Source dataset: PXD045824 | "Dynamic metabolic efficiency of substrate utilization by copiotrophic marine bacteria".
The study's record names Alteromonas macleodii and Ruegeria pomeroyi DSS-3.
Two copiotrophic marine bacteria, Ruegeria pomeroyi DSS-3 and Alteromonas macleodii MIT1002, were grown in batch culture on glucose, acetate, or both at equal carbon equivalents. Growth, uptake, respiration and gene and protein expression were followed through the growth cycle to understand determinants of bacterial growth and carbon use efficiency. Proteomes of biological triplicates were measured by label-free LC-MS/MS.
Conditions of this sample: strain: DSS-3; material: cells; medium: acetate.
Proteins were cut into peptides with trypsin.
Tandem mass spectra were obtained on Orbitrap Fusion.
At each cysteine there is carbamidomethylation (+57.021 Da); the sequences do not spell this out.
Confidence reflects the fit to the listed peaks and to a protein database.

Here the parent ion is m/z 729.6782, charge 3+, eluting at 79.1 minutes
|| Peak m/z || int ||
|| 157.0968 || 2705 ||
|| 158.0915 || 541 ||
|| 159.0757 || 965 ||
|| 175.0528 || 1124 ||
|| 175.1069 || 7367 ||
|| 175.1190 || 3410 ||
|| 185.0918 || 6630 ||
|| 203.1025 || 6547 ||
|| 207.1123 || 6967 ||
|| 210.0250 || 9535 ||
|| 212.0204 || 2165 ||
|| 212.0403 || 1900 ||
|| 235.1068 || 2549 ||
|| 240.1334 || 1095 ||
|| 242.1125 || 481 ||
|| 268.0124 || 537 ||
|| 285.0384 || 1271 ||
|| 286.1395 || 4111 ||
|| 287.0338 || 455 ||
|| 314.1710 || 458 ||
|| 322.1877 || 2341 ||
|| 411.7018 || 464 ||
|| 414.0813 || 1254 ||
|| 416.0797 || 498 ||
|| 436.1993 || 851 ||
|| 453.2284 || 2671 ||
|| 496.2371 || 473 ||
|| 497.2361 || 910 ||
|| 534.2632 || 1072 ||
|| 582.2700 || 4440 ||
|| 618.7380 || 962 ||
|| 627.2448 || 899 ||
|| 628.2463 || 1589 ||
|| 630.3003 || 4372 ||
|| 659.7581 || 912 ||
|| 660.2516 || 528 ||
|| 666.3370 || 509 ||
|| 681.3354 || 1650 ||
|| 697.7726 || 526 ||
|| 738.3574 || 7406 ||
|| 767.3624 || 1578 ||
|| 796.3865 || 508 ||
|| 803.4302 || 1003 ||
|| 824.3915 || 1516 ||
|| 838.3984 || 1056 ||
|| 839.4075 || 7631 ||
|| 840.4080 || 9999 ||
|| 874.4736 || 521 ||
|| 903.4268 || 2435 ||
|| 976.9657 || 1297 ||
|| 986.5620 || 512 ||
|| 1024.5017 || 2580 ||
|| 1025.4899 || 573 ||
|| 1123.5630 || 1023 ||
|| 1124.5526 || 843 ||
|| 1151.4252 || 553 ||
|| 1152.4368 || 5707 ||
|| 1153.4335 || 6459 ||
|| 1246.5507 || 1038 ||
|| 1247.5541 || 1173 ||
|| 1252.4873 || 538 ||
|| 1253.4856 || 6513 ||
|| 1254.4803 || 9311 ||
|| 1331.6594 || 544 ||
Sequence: SFFGTGCVAHVSVAHPTCPR
How sure: 0.99
Mods: only the fixed ones; Calculated mass: 2186.0150 Da; Cleavages seen: 10 of 19; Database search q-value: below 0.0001; From protein: S-methyl-5'-thioadenosine phosphorylase (mtaP, Q5LNZ2); Residues: 117-136; Precursor neutral mass: 2186.013 Da; Residues the ladder does not order: S1-F2, G4-T5, G6-V8, A9-H10, S12-V13, P16-P19
Annotated peaks:
y1 175.1190
y5 630.3003
y6 767.3624
y7 838.3984
y9 1024.5017
y10 1123.5630
y12 1331.6594
y12++ 666.3370
y15++ 824.3915
y17++ 903.4268
y18++ 976.9657
b2 235.1068
b11++ 582.2700
y1-NH3 158.0915
a2 207.1123